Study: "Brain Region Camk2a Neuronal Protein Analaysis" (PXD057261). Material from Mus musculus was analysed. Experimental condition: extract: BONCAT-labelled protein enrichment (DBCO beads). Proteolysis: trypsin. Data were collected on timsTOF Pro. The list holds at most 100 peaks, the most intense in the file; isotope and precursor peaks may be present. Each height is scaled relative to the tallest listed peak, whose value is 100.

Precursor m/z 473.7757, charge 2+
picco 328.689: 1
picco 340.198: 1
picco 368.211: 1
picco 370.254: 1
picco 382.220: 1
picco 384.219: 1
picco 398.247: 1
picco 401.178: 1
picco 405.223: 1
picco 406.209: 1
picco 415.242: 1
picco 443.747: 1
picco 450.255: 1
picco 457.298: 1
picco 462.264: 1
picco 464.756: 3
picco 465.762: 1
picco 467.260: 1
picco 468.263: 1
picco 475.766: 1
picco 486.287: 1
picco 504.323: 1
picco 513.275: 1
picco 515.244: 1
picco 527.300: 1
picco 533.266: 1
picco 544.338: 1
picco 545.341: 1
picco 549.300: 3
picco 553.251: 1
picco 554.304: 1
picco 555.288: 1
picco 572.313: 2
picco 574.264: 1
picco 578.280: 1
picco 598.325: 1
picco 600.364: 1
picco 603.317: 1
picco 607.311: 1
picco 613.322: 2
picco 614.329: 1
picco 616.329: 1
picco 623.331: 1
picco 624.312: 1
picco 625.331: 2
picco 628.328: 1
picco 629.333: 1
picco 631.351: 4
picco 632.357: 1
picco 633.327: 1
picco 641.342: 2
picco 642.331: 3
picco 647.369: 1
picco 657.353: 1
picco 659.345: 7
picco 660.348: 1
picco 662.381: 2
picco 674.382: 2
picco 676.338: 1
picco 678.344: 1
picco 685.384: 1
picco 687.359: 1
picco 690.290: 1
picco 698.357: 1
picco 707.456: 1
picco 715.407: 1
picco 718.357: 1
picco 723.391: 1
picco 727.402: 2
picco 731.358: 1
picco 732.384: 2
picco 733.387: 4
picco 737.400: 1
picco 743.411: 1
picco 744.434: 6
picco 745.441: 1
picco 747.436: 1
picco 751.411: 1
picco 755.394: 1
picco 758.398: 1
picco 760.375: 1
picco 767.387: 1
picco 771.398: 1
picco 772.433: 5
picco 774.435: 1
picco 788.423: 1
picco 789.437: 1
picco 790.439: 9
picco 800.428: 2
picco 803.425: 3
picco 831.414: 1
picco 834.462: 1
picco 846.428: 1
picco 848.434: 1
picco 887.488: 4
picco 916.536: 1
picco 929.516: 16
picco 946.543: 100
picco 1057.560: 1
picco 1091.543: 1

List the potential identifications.
RGALSSSLR (prob. 99%)

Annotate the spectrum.
precursor (946.54); y8 (790.44); b7 (659.35); a8 (744.43); b8 (772.43); a7 (631.35); y5 (549.30); b6 (572.31); y6 (662.38); b6-NH3 (555.29); b4 (398.25); y7-H2O (715.41); b6-H2O (554.30); a4 (370.25); a8 M+1 (745.44); b7 M+1 (660.35); y4 (462.26); a7 M+1 (632.36)

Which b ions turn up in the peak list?
b4, b6, b7 and b8.

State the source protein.
IQ motif and SEC7 domain-containing protein 2 (Iqsec2, Q5DU25), residues 1127 to 1135.